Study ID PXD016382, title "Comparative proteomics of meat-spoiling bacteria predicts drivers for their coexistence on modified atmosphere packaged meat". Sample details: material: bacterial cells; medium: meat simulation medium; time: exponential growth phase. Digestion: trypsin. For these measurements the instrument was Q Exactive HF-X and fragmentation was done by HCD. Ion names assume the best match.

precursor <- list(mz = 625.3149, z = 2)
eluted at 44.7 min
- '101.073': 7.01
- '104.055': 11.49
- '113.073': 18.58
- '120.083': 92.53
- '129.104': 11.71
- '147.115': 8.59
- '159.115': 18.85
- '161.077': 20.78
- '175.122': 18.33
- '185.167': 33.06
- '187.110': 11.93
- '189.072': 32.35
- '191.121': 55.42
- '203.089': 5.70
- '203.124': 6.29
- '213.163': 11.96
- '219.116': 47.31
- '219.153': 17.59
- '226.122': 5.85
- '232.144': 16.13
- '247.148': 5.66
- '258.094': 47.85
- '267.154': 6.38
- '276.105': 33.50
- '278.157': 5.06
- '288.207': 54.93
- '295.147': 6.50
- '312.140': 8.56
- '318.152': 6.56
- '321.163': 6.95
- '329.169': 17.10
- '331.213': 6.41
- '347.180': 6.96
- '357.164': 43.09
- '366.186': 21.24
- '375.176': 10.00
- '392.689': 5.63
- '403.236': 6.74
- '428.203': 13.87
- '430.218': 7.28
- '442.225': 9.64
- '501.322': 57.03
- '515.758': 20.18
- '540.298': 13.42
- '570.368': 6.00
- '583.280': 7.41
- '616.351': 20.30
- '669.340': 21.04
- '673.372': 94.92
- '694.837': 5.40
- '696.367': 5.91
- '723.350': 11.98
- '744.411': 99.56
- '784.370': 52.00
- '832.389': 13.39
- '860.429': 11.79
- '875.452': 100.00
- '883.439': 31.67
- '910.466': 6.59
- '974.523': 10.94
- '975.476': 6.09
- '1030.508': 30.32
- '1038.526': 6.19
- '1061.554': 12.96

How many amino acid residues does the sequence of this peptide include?
It has 13 residues.

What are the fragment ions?
y1 = 175.122, y2 = 232.144, y3 = 331.213, y5 = 501.322, y6 = 616.351, y7 = 673.372, y8 = 744.411, y9 = 875.452, y10 = 974.523, y11 = 1061.554, b2 = 189.072, b3 = 276.105, b4 = 375.176, b3-H2O = 258.094, b4-H2O = 357.164, a2 = 161.077, a4 = 347.180, int SV-CO = 159.115, int LV-CO = 185.167, int SV = 187.110, int MA = 203.089, int LV = 213.163, int MSV = 318.152, imm(M) = 104.055

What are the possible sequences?
GMSVMAGN(+0.98)GLVGR (prob. 99%)

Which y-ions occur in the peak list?
y1, y2, y3, y5, y6, y7, y8, y9, y10 and y11.